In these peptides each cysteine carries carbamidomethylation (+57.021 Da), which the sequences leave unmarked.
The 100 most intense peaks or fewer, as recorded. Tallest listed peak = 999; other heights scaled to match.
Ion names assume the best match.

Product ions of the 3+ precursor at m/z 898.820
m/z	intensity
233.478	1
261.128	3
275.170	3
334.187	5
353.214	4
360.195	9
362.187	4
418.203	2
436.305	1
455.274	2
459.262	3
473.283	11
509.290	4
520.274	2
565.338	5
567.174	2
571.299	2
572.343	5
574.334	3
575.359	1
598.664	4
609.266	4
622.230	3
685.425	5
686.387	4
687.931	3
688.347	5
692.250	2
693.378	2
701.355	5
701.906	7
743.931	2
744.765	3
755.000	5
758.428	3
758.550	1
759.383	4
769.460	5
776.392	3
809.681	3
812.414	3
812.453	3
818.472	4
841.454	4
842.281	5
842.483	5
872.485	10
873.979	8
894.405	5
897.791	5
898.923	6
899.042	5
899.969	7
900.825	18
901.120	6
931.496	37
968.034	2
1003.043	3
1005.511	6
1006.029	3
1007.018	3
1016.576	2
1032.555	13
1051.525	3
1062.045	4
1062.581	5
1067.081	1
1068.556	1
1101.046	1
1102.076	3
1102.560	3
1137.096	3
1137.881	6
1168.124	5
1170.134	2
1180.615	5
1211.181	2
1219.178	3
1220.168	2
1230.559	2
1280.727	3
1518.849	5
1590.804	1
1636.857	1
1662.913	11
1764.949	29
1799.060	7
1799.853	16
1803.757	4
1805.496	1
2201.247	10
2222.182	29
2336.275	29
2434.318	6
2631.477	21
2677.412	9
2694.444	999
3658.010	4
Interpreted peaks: y2 +QK = 275.170; y9 = 931.496; y10 +T = 1032.555; y18 2+ = 1005.511; y20 +VL = 2222.182; y21 2+ +I = 1168.124; y22 +V = 2434.318; b2 +M[Oxidation]I = 261.128; b3 +V = 360.195; b4 +I = 473.283; b5 +V = 572.343; b6 +L = 685.425; b9 +GHH = 1016.576; b10 2+ +L = 565.338; b13 2+ +GK[hydroxyisobutyryl]D = 758.428; b14 +F = 1662.913; b4-H2O = 455.274; b15-NH3 2+ = 873.979; precursor = 2694.444
Best hit: M[Oxidation]IVIVLGHHLGK[hydroxyisobutyryl]DFTPAAQAAFQK 40%
Measured neutral mass: 2693.438 Da

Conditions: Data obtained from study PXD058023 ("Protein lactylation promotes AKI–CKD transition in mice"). This sample is of Mus musculus origin. Experimental condition: material: kidney. Proteolytic enzyme: trypsin. Instrument = timsTOF Pro. Peaks come from MaxQuant's processed lists, in which most multiply charged fragments are given as 1+.